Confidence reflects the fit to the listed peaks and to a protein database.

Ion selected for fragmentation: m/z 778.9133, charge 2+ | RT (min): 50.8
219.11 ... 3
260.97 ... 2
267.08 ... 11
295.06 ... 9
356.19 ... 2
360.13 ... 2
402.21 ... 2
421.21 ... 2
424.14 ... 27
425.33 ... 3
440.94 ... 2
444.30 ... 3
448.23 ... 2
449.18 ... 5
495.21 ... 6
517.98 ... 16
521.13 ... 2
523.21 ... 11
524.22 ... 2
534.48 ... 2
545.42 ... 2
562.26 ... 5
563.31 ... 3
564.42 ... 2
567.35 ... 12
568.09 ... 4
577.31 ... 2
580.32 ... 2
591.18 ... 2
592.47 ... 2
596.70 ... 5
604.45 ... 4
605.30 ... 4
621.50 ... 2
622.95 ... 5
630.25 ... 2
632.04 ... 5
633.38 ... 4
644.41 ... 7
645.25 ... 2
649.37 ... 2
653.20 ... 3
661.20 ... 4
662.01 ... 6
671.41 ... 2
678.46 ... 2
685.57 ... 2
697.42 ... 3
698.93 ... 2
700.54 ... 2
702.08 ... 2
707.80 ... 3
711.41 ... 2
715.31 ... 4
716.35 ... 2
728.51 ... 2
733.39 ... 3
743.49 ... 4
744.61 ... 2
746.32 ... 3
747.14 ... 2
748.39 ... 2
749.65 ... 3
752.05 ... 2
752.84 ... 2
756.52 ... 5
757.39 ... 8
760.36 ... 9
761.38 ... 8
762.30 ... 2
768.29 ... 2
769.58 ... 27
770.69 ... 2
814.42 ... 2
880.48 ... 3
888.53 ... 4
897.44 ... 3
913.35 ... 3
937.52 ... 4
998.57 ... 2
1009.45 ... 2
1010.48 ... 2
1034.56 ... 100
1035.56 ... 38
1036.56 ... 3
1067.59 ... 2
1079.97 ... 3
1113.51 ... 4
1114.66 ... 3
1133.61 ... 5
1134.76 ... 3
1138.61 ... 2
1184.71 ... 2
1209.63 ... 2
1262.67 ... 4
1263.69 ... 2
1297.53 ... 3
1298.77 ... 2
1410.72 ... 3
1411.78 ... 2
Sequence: YMEVPGHVAEAIIK
Confidence: very strong, 99%
Also possible: none
Modifications: none | Formula: C71H113N17O20S | Calculated monoisotopic mass: 1555.8069 Da | Matched intensity: 57% | Taxon: Acidithiobacillus caldus | Measured neutral mass: 1555.812 Da | Stretches of unproven order: Y1-M2, A9-E10, A11-I12
Matched peaks:
267.08  a2
295.06  b2
424.14  b3
425.33  b3 iso1
444.30  y4
495.21  a4
517.98  y10^2
523.21  b4
524.22  b4 iso1
567.35  y11^2
644.41  y6
645.25  y6 iso1
743.49  y7
744.61  y7 iso1
814.42  b7
880.48  y8
913.35  b8
937.52  y9
1034.56  y10
1035.56  y10 iso1
1113.51  b10
1114.66  b10 iso1
1133.61  y11
1134.76  y11 iso1
1262.67  y12
1263.69  y12 iso1
1297.53  b12
1410.72  b13
1411.78  b13 iso1

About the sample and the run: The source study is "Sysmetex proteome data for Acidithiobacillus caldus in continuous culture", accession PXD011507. Sample organism: Acidithiobacillus caldus. Acetone-precipitated proteins dissolved in urea/thiourea, reduced with DTT, alkylated with iodoacetamide, digested with LysC then trypsin, desalted on STAGE tips; nano-LC with a 180 min gradient, Orbitrap MS/MS, positive mode, data-dependent acquisition. Sample conditions: strain: DSM 8584; genome: GCF_000175575.2; setting: axenic continuous culture, 38 °C; medium: Mackintosh basal salt medium with 5 mM potassium tetrathionate, pH 2.0. The protease here was trypsin. How were the spectra acquired? On LTQ Orbitrap Elite, using CID. Fragments were measured at unit resolution, so match them within 0.5 m/z.